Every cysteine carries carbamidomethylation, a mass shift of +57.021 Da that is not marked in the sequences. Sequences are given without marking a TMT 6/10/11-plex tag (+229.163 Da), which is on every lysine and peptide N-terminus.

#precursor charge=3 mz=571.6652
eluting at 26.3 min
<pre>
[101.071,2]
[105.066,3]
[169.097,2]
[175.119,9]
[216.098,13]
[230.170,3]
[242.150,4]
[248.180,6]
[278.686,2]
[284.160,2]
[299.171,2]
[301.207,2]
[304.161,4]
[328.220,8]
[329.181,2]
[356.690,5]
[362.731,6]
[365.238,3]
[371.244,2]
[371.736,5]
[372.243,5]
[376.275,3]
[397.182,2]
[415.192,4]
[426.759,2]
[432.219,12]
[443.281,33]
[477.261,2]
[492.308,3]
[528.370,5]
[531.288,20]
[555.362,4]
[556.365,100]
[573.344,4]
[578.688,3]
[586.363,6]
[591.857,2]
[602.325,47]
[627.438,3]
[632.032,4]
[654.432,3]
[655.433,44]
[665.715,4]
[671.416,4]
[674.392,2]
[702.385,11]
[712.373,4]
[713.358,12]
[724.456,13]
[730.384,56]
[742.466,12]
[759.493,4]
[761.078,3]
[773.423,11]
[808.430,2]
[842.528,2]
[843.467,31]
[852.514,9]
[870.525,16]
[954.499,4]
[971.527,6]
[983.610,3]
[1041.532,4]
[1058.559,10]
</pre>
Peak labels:
y(1) 175.12
y(2) 304.16
y(3) 432.22
y(4) 531.29
y(5) 602.33
y(6) 730.38
y(7) 843.47
y(8) 971.53
y(9) 1058.56
b(1) 301.21
b(2) 372.24
b(3) 443.28
b(4) 556.37
b(5) 655.43
b(6) 742.47
b(7) 870.53
b(8) 983.61
y(3)-NH3 415.19
y(6)-H2O 712.37
y(6)-NH3 713.36
y(6)-H2O++ 356.69
y(8)-NH3 954.50
y(8)-H2O++ 477.26
y(9)-NH3 1041.53
b(6)-H2O 724.46
b(7)-H2O 852.51
a(4) 528.37
a(5) 627.44
a(7) 842.53
SQ internal 216.10
QL internal 242.15
QAV internal 299.17
SQL internal 329.18
Q immonium 101.07
tag ion 230.17
ID: AAALVSQLQAVQER 99%
Elemental formula: C71[13C]4H130N21[15N]O23; Error: -2.7 ppm; Matched intensity: 81%; Backbone bonds with an ion: 13 of 13; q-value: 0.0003; Protein match: Pyridoxal phosphate homeostasis protein (CTHT_0007390, G0RYP2); Taxon: Chaetomium thermophilum; Precursor neutral mass: 1711.974 Da; Residues the ladder does not order: none

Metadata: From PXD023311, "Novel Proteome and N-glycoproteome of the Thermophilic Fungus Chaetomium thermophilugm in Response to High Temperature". The analysed material came from Thermochaetoides thermophila. The sample: strain: CGMCC 3.17990; material: mycelium; medium: CCM medium; time: 3 days growth; temperature: 30, 50 and 55 °C mixed in one TMT set; fraction: 1. The protein sample was treated with trypsin for digestion. Spectra were acquired by HCD fragmentation; the instrument was Q Exactive Plus.